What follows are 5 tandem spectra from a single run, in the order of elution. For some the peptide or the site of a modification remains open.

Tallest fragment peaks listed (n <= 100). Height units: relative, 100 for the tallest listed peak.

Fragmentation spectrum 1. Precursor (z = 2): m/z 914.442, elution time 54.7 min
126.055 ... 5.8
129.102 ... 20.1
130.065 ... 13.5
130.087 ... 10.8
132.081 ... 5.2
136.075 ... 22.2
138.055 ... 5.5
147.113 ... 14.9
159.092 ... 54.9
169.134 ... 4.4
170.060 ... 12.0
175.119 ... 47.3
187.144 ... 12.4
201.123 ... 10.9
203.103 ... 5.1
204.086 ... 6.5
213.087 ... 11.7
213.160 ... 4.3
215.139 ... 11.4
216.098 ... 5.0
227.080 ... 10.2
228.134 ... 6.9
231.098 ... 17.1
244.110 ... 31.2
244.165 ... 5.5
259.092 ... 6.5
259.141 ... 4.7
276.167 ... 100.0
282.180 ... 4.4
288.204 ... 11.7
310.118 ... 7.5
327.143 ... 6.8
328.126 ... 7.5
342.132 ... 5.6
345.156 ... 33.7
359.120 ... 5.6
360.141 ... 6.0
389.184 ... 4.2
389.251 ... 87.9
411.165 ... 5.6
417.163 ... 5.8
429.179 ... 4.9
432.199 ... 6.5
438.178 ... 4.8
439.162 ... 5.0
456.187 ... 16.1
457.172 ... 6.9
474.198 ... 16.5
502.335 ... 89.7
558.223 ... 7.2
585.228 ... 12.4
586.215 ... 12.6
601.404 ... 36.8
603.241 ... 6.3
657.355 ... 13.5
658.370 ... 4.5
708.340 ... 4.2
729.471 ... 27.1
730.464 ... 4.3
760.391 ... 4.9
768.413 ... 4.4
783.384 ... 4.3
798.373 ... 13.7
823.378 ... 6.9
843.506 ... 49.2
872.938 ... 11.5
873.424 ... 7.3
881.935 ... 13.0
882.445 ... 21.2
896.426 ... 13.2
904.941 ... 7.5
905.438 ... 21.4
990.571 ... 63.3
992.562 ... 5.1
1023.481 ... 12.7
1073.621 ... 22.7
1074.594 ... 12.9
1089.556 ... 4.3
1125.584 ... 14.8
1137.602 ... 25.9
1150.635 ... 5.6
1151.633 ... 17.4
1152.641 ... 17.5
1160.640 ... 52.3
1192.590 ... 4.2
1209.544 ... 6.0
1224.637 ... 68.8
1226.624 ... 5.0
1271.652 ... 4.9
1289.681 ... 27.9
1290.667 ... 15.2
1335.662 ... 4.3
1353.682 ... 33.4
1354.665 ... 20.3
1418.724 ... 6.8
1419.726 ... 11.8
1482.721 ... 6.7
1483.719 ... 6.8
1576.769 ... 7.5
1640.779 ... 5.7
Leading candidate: WGTEESM[+15.9949]FNQVLITR as its M+1 isotope (secure, 99%)
Explained intensity: 66%; Measured neutral mass: 1826.869 Da (M+1 peak)
Peak assignments:
- 159.092: imm. W
- 175.119: y1+
- 187.144: int. IT-CO
- 203.103: int. TE-CO
- 213.087: int. TE-H2O
- 213.160: int. VL
- 215.139: int. IT
- 228.134: int. QV
- 231.098: int. TE
- 244.110: b2+
- 259.092: int. EE
- 259.141: y2-NH3+
- 276.167: y2+
- 327.143: b3-H2O+
- 342.132: int. TEE-H2O
- 345.156: b3+
- 360.141: int. TEE
- 389.251: y3+
- 417.163: int. GTEE
- 456.187: b4-H2O+
- 474.198: b4+
- 502.335: y4+
- 585.228: b5-H2O+
- 601.404: y5+
- 603.241: b5+
- 783.384: y13-H2O++
- 843.506: y7+
- 881.935: prec-CH4SO++
- 882.445: prec-CH4SO++ isotope
- 904.941: prec-H2O++
- 905.438: prec-H2O++ isotope
- 990.571: y8+
- 1137.602: y9+
- 1160.640: y10-CH4SO+
- 1224.637: y10+
- 1289.681: y11-CH4SO+
- 1335.662: y11-H2O+
- 1353.682: y11+
- 1418.724: y12-CH4SO+
- 1419.726: y12-CH4SO+ isotope
- 1482.721: y12+
- 1483.719: y12+ isotope
- 1640.779: y14+

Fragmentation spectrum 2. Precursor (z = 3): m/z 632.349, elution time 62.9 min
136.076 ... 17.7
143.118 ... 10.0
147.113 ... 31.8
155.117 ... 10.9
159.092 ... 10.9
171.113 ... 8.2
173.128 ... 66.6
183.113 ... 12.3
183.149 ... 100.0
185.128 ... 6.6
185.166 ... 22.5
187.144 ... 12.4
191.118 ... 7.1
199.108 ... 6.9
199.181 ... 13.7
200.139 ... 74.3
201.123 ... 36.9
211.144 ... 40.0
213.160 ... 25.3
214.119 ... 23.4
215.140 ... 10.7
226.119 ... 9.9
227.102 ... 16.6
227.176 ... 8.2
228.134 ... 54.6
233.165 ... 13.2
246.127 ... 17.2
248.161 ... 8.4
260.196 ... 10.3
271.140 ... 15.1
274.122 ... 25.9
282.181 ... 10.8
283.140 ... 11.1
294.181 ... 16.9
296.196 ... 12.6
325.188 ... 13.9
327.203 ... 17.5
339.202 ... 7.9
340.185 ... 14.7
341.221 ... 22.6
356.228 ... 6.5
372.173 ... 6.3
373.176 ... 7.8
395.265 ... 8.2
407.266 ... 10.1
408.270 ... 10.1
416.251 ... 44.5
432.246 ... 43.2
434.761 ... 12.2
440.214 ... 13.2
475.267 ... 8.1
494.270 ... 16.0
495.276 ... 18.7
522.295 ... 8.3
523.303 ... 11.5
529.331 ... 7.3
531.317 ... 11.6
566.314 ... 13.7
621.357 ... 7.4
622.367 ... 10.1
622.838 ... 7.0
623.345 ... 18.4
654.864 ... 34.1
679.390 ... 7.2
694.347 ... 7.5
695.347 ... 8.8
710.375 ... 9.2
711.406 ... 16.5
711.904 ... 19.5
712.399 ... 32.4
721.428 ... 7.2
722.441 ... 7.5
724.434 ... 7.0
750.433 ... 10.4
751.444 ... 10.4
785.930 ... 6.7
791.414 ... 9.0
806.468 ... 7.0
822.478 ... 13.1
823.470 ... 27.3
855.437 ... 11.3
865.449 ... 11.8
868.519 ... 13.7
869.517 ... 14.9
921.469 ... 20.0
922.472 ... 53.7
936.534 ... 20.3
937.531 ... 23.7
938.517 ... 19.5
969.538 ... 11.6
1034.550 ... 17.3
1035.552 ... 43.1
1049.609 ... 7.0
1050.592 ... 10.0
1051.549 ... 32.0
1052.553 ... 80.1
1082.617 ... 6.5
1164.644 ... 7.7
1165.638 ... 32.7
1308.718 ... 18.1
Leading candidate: SILC[+57.0215]LPELYFKPSTVK (secure, 99%)
Explained intensity: 21%; Measured neutral mass: 1894.025 Da
Peak assignments:
- 136.076: imm. Y
- 147.113: y1+
- 173.128: a2+
- 183.113: b2-H2O+
- 201.123: b2+
- 296.196: b3-H2O+
- 416.251: y4-H2O+
- 531.317: y5+
- 654.864: y11++
- 711.406: y12++
- 711.904: y12++ isotope
- 712.399: y12++ 2nd isotope
- 791.414: y13++
- 806.468: y7+
- 969.538: y8+
- 1082.617: y9+
- 1308.718: y11+

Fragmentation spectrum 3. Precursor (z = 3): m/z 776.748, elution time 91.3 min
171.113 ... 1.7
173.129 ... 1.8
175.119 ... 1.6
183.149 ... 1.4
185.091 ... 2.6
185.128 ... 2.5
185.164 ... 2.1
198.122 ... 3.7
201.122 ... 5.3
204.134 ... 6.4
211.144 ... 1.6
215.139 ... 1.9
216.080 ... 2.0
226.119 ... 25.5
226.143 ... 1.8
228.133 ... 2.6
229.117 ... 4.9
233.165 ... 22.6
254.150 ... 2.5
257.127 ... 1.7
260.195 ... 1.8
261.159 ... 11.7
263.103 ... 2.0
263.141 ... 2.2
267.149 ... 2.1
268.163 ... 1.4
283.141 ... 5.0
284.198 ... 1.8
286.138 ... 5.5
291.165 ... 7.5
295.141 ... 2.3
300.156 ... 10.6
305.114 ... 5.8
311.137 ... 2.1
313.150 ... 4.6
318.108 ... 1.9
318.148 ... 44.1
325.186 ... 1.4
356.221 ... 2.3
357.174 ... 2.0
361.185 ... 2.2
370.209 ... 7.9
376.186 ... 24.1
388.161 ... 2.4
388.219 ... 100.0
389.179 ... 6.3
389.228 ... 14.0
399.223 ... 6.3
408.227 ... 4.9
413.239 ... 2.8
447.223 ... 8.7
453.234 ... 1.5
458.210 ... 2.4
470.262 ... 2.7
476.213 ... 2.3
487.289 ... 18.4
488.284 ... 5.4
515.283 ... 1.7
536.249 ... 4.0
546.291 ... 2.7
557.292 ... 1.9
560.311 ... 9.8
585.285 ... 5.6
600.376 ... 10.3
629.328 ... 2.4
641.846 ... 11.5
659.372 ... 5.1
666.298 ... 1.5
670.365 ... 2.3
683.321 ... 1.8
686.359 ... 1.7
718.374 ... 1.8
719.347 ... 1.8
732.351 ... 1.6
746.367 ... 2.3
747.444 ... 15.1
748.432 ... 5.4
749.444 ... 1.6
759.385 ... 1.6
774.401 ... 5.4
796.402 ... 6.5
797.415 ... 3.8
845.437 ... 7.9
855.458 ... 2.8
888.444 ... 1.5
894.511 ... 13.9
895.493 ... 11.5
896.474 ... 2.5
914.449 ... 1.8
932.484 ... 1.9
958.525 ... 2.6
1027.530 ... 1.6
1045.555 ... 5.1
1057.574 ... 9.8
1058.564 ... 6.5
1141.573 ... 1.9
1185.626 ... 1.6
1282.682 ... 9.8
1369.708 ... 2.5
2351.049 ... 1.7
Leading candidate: IFDLAVDALSPQYFFLVPSGK as its M+1 isotope (secure, 98%)
Explained intensity: 71%; Measured neutral mass: 2327.222 Da (M+1 peak)
Peak assignments:
- 171.113: int. AV
- 173.129: int. LS-CO
- 185.091: int. SP
- 185.128: int. LA
- 198.122: int. PQ-CO
- 201.122: int. LS
- 204.134: y2+
- 226.119: int. PQ
- 229.117: int. DL
- 233.165: a2+
- 261.159: b2+
- 263.103: int. FD
- 267.149: int. FF-CO
- 283.141: int. YF-CO
- 284.198: int. LAV
- 286.138: int. AVD
- 291.165: y3+
- 295.141: int. FF
- 300.156: int. DLA
- 311.137: int. YF
- 313.150: int. SPQ
- 357.174: int. AVDA
- 370.209: y4-H2O+
- 376.186: b3+
- 388.219: y4+
- 389.179: int. PQY
- 399.223: int. DLAV
- 408.227: int. FFL
- 447.223: int. FDLA
- 458.210: int. YFF
- 470.262: y5-NH3+
- 476.213: int. SPQY
- 487.289: y5+
- 536.249: int. PQYF
- 560.311: b5+
- 600.376: y6+
- 641.846: y11++
- 659.372: b6+
- 683.321: int. PQYFF
- 747.444: y7+
- 774.401: b7+
- 796.402: int. PQYFFL
- 845.437: b8+
- 894.511: y8+
- 958.525: b9+
- 1027.530: b10-H2O+
- 1045.555: b10+
- 1057.574: y9+
- 1185.626: y10+
- 1282.682: y11+
- 1369.708: y12+

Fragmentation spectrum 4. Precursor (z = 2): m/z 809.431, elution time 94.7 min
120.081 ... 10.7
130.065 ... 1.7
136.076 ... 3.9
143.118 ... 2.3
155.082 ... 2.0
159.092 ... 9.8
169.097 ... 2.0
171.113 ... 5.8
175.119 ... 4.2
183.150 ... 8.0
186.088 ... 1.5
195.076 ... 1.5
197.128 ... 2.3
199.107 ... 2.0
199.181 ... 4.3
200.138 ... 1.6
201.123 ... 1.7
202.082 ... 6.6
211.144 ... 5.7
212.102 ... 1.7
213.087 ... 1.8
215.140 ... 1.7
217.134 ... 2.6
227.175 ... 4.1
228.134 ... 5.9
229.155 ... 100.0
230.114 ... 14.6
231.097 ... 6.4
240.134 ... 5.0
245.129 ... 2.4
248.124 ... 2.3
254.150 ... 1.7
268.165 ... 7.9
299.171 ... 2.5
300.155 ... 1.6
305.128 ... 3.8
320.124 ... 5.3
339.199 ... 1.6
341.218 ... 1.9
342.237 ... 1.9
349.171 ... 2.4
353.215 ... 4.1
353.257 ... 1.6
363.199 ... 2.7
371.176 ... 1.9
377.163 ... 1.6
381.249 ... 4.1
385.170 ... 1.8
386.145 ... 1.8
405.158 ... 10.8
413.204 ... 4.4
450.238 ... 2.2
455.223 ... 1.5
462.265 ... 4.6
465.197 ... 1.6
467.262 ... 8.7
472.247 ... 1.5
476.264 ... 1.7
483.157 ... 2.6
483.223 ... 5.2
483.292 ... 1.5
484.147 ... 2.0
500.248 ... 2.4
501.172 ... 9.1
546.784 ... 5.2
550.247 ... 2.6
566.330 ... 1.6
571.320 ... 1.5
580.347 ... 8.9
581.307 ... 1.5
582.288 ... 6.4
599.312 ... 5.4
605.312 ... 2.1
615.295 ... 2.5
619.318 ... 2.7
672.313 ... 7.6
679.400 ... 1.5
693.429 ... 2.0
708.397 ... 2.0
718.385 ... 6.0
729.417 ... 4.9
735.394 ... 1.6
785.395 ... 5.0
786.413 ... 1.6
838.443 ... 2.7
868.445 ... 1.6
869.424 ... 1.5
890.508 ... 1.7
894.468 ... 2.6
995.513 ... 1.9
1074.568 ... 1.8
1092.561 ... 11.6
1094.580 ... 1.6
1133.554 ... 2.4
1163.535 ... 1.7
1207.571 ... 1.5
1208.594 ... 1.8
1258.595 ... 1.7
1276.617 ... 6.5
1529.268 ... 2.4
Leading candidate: LGPFGFVGTDDGIIPL (secure, 99%)
Explained intensity: 35%; Measured neutral mass: 1616.847 Da
Peak assignments:
- 120.081: imm. F
- 143.118: a2+
- 171.113: b2+
- 211.144: y2-H2O+
- 229.155: y2+
- 268.165: b3+
- 342.237: y3+
- 381.249: int. GIIP
- 472.247: b5+
- 619.318: b6+
- 718.385: b7+
- 1163.535: b12+
- 1258.595: b13-H2O+
- 1276.617: b13+

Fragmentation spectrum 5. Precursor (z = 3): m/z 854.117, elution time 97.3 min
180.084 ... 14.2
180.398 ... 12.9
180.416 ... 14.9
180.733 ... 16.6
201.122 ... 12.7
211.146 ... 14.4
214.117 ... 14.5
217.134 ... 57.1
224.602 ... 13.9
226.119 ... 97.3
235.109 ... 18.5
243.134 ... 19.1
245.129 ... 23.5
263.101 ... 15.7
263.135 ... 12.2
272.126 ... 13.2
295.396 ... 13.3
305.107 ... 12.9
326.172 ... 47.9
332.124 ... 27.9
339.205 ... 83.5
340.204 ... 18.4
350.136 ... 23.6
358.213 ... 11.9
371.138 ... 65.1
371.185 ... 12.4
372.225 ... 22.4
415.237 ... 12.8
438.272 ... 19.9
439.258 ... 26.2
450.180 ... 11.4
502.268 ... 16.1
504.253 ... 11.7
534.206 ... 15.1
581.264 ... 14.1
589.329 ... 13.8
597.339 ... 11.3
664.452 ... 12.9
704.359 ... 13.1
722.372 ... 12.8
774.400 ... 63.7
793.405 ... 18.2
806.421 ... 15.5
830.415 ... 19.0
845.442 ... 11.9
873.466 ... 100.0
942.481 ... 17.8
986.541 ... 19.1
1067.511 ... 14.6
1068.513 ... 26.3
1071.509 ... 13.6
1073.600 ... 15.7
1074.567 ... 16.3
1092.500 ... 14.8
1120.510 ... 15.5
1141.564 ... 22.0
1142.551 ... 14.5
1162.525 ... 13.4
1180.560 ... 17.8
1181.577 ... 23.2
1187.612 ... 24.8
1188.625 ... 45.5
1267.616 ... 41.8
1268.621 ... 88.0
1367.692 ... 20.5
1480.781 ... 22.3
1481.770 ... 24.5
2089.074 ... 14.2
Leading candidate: DPIIFENLESLVN[+0.9840]SIVSDLSGPAK as its M+2 isotope (favoured, 80%) / DPIIFENLESLVNSIVSDLSGPAK as its M+3 isotope (outside chance, 5%)
The extra dalton could be deamidation or an isotope peak.
Measured neutral mass: 2559.329 Da (M+2 peak)
Peak assignments for the first candidate:
- 201.122: y2-NH3+
- 226.119: int. GPA
- 326.172: b3+
- 372.225: y4+
- 439.258: b4+
- 774.400: y8+
- 873.466: y9+
- 942.481: b8+
- 986.541: y10+
- 1073.600: y11+
- 1188.625: y12+

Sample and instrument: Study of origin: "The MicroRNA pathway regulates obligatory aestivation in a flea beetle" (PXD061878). Species of origin: Psylliodes chrysocephalus. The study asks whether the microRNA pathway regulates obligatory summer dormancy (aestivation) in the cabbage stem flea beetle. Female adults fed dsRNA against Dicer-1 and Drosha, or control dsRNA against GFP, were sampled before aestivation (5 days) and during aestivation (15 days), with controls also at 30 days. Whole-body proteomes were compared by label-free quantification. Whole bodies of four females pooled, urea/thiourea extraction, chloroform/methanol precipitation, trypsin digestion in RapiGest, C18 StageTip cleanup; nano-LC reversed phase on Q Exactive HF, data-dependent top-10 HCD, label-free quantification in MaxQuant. Proteins were proteolysed with trypsin. Ions fragmented via HCD.